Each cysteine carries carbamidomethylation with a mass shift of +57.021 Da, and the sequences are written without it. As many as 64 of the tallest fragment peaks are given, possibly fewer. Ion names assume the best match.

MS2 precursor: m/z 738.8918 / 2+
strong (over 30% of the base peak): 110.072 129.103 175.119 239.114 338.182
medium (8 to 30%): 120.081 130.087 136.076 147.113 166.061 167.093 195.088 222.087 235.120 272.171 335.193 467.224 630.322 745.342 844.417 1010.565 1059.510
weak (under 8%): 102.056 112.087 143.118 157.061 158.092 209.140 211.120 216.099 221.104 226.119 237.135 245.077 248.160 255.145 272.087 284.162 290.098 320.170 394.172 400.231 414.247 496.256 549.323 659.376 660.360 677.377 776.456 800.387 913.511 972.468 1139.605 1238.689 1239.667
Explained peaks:
y1 147.113
y2 248.160
y3 335.193
y5 549.323
y6 677.377
y7 776.456
y8 913.511
y9 1010.565
y10 1139.605
b2 239.114
b3 338.182
b4 467.224
y1-H2O 129.103
y1-NH3 130.087
y6-H2O 659.376
y6-NH3 660.360
b2-H2O 221.104
b3-H2O 320.170
a2 211.120
int(HV-CO) 209.140
int(PH) 235.120
int(HV) 237.135
immonium E 102.056
immonium H 110.072
Interpretation: THVEPHVQTLSTK [99%]
PTMs: none; Elemental formula: C64H105N19O21; Error: -2.8 ppm; Bond coverage: 10 of 12; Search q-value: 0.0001; Precursor neutral mass: 1475.769 Da; Order not fixed by the main ion series: T1-H2, T9-L10
Probable second peptide in the scan: SSDESQVDSEAAPR (2+), giving y1 175.119, y2 272.171, b3 290.098, y4 414.247, y6 630.322, y8 844.417, y9 972.468, y10 1059.510

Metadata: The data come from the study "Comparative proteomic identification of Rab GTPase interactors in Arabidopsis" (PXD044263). Organism: Arabidopsis thaliana. The sample: strain: Col-0; material: roots; treatment: naphthyl acetic acid; dose: 5 µM; time: 3 days after treatment (17 days growth); medium: 0.3x Murashige and Skoog, 1% sucrose, liquid; extract: anti-GFP co-immunoprecipitation of crosslinked microsomes. Proteins were subjected to digestion with trypsin. Instrument = Q Exactive.